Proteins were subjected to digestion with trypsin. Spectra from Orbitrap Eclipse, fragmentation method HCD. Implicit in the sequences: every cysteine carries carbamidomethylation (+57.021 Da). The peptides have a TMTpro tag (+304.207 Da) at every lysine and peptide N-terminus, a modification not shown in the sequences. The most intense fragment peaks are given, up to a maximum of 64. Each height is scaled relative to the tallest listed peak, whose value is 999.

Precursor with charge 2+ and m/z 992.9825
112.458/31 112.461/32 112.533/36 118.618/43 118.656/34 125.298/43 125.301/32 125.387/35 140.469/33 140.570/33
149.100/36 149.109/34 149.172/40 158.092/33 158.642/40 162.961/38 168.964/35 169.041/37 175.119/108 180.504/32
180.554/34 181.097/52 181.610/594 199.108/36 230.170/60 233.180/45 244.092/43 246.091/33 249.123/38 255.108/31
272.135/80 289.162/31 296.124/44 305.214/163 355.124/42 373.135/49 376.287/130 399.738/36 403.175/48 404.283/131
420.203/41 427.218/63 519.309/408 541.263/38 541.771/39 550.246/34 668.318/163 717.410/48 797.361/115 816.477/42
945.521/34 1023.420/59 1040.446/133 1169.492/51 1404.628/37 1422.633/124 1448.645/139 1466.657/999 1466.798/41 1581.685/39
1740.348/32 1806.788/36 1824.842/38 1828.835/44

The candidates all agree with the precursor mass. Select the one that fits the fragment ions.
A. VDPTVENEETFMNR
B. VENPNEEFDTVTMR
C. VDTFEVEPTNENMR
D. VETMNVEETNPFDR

Candidate A, VDPTVENEETFMNR.

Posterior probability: 99%
Fragment matches: 158.09 (y1-17), 175.12 (y1), 181.10 (int PT-18), 199.11 (int PT), 244.09 (int EN), 246.09 (int MN), 249.12 (int TF), 272.14 (y2-17), 289.16 (y2), 305.21 (intact tag), 355.12 (int ENE-18), 373.14 (int ENE), 376.29 (a1), 403.18 (y3-17), 404.28 (b1), 420.20 (y3), 427.22 (int PTVE), 519.31 (b2), 541.26 (int PTVEN), 550.25 (y4-17), 668.32 (y5), 717.41 (b4), 797.36 (y6), 816.48 (b5), 945.52 (b6), 1023.42 (y8-17), 1040.45 (y8), 1169.49 (y9), 1448.65 (y12-18), 1466.66 (y12), 1581.69 (y13)